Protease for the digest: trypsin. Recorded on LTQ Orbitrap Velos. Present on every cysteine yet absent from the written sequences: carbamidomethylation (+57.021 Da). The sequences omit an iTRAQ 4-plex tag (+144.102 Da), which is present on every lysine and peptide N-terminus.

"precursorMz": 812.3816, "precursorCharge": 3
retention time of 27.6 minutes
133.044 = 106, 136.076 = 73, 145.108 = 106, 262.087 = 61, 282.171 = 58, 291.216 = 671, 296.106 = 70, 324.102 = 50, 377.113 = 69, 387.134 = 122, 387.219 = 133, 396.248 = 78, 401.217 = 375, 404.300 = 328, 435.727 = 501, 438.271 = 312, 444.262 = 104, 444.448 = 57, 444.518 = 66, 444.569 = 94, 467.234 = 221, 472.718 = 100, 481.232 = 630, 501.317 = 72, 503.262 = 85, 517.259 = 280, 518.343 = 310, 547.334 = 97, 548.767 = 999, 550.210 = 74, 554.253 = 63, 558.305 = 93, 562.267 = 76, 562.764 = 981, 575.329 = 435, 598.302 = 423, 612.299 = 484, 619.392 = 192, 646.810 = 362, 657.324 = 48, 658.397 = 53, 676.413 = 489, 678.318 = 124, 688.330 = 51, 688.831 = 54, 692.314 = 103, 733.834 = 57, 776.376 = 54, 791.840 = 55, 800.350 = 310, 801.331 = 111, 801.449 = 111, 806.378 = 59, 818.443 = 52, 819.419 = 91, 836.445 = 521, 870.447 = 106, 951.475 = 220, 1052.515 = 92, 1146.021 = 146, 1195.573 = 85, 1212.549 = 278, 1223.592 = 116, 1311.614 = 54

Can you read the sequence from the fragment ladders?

The precursor at m/z 812.3816, charge 3+, has a neutral mass of 2434.123 Da.

y series (read from the C-terminus; start 19.018, water plus a proton):
y1 291.216: +272.198 = K(+144.10)
y2 404.300: +113.084 = L/I
y3 518.343: +114.043 = N
y4 619.392: +101.049 = T
y5 676.413: +57.021 = G
y6 836.445: +160.032 = C(+57.02)
y7 951.475: +115.030 = D
y8 1052.515: +101.040 = T
y9 1212.549: +160.034 = C(+57.02)
y10 1311.614: +99.065 = V
End of the y ladder to MH+: 1123.52 = residues not identified by this step

Take a proton (1.007) as the start and read the b series from the N-terminus:
b1 282.171: +281.164 = H with the terminal +144.10
b2 438.271: +156.100 = R
b3 575.329: +137.058 = H
b? 1223.592: +648.263 = residues not identified by this step

Across the two ladders, b 575.329 to the complement of y 1311.614: 549.19 = residues not identified by this step

These singly charged ions give only part of the sequence: HRH<549.19>VCTDCGTNLK. L is written for L/I.

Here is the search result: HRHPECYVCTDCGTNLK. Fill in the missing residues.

Gap 549.19 -> PEC[Carbamidomethyl]Y (549.189)
Whole peptide: calculated 2434.118 Da, measured 2434.123.

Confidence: 99%
What each peak is: {"C(cam) immonium": 133.044, "Y immonium": 136.076, "cleaved tag": 145.108, "internal CT": 262.087, "b1": 282.171, "y1": 291.216, "internal CY-CO": 296.106, "internal CY": 324.102, "internal CTD": 377.113, "internal PEC": 387.134, "b5^2": 401.217, "y2": 404.300, "b2": 438.271, "y7-H2O^2": 467.234, "b6-NH3^2": 472.718, "b6^2": 481.232, "y3-NH3": 501.317, "y3": 518.343, "a3": 547.334, "b7-NH3^2": 554.253, "b3-NH3": 558.305, "b7^2": 562.764, "b3": 575.329, "b8^2": 612.299, "y4": 619.392, "y5-H2O": 658.397, "y5": 676.413, "b9^2": 692.314, "b10-H2O^2": 733.834, "b11-NH3^2": 791.840, "b11^2": 800.350, "p-H2O^3": 806.378, "y6-NH3": 819.419, "y6": 836.445, "y7": 951.475, "y8": 1052.515, "y9": 1212.549, "b8": 1223.592, "y10": 1311.614}